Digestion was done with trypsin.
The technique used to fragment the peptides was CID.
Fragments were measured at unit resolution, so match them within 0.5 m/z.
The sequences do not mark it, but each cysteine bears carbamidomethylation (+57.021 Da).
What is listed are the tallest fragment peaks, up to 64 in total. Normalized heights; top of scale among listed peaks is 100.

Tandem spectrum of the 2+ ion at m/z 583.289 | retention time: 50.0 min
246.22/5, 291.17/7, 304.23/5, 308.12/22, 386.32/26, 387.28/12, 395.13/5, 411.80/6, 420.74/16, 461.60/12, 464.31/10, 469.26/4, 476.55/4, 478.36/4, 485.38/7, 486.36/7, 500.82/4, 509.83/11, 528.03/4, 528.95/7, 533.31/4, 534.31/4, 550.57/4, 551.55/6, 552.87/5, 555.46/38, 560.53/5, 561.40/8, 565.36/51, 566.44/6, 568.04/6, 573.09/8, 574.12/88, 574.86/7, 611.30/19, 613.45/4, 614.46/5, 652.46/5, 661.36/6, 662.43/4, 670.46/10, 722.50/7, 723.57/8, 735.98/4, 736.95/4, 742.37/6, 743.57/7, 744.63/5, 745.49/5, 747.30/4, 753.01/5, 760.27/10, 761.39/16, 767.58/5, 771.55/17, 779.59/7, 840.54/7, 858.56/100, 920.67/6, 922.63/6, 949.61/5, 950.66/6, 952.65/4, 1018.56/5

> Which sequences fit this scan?
1. FCSTDPVIAR - 0.99

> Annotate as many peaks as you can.
246.22 [y2], 308.12 [b2], 386.32 [y7(2+)], 395.13 [b3], 420.74 [y8-H2O(2+)], 509.83 [y9(2+)], 555.46 [y5], 574.12 [precursor-H2O(2+)], 611.30 [b5], 652.46 [y6-H2O], 670.46 [y6], 771.55 [y7], 840.54 [y8-H2O], 858.56 [y8], 1018.56 [y9]

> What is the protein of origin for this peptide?
Sigma factor SigB regulation protein RsbQ (rsbQ, O07015), residues 180 to 189.

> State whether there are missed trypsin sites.
None present.

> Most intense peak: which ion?
At m/z 858.56 the ion is y8, which denotes the last 8 residues (STDPVIAR), charge 1+.

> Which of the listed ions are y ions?
y2, y5, y6, y7, y8 and y9.